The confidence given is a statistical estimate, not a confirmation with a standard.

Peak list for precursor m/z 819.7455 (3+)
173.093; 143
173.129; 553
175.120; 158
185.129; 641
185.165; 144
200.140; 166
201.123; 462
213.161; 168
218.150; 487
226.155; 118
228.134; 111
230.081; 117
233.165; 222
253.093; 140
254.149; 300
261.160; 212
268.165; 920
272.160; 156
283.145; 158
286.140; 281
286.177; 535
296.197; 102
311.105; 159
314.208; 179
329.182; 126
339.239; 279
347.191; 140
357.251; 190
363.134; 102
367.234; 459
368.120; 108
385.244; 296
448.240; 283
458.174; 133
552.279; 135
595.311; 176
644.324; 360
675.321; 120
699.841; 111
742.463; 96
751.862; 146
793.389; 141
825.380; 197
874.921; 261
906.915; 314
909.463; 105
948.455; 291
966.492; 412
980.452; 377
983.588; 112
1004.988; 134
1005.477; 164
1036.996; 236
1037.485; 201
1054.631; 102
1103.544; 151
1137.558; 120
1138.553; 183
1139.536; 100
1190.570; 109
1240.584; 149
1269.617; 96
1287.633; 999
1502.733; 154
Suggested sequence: IATVLFYM(ox)SQPSHGGGTVFTEAK, probability 99%
Molecular formula: C111H169N27O34S
Error: +4.1 ppm
Cleavages seen: 16 of 22
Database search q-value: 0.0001
Organism: Caenorhabditis elegans
Neutral mass: 2456.215 Da
Labelled peaks:
m/z 218.150: y2
m/z 347.191: y3
m/z 448.240: y4
m/z 595.311: y5
m/z 909.463: y9
m/z 966.492: y10
m/z 1103.544: y11
m/z 552.279: y11^2
m/z 1190.570: y12
m/z 1287.633: y13
m/z 644.324: y13^2
m/z 1502.733: y15
m/z 751.862: y15^2
m/z 825.380: y16^2
m/z 906.915: y17^2
m/z 980.452: y18^2
m/z 1036.996: y19^2
m/z 185.129: b2
m/z 286.177: b3
m/z 385.244: b4
m/z 1005.477: b19^2
m/z 200.140: y2-H2O
m/z 201.123: y2-NH3
m/z 329.182: y3-H2O
m/z 1269.617: y13-H2O
m/z 699.841: y14-NH3^2
m/z 793.389: y16-CH4SO^2
m/z 874.921: y17-CH4SO^2
m/z 948.455: y18-CH4SO^2
m/z 1004.988: y19-CH4SO^2
m/z 268.165: b3-H2O
m/z 367.234: b4-H2O
m/z 357.251: a4
m/z 173.093: internal AT
m/z 185.165: internal VL-CO
m/z 213.161: internal VL
m/z 233.165: internal LF-CO
m/z 254.149: internal ATV-H2O
m/z 261.160: internal LF
m/z 272.160: internal ATV
m/z 296.197: internal TVL-H2O
m/z 311.105: internal YM(ox)
m/z 314.208: internal TVL
m/z 363.134: internal M(ox)SQ
m/z 458.174: internal FYM(ox)

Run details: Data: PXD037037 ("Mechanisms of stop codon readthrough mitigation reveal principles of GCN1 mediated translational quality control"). Species listed for the study: Caenorhabditis elegans and Homo sapiens. Digestion enzyme: trypsin. Which instrument and fragmentation? Q Exactive HF and HCD.